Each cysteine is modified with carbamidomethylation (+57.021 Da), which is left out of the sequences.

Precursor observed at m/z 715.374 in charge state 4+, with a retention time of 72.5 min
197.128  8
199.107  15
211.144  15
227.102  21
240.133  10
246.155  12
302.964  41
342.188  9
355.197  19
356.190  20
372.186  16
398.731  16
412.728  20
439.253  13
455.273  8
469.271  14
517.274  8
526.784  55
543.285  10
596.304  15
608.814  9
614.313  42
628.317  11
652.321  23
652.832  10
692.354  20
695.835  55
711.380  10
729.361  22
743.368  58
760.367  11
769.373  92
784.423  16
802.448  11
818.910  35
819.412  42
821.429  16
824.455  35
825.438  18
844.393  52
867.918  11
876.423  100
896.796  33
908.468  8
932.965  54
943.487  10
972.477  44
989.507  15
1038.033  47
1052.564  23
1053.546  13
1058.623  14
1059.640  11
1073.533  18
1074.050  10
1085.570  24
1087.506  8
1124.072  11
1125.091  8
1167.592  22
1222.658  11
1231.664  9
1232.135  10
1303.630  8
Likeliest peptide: AVPEKSTAPLLDVFSSMLKDTTSQHR - 99%
Matched intensity: 65%
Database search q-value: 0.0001
Protein's organism: Homo sapiens
Measured neutral mass: 2857.467 Da
Stretches of unproven order: A1-V2, P3-E4, T22-R26
Explained peaks:
- y5, 628.317
- y6 +T, 729.361
- y7 +D, 844.393
- y8 +K, 972.477
- y9 +L, 1085.570
- y9^2, 543.285
- y10^2 +M, 608.814
- y11 +S, 1303.630
- y11^2, 652.321
- y12^2 +S, 695.835
- y13^2 +F, 769.373
- y14^2 +V, 818.910
- y15^2 +D, 876.423
- y16^2 +L, 932.965
- y17^2 +L, 989.507
- y18^2 +P, 1038.033
- y18^3, 692.354
- y19^2 +A, 1073.533
- y20^2 +T, 1124.072
- y21^2 +S, 1167.592
- y22^3 +K, 821.429
- y24^3 +PE, 896.796
- b8, 784.423
- b12, 1222.658
- y13-H2O^2, 760.367
- y15-NH3^2, 867.918
- int VP, 197.128
- int PE-CO, 199.107
- int PL, 211.144
- int PE, 227.102
- int PEK, 355.197
- int PLLD, 439.253
- int PEKSTA, 614.313
- y14^2 iso1, 819.412

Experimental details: Species sampled: Homo sapiens. Conditions of this sample: strain: HEK293; material: cells; extract: FLAG immunoprecipitation. Proteolysis: trypsin. Measured on Q Exactive HF (HCD).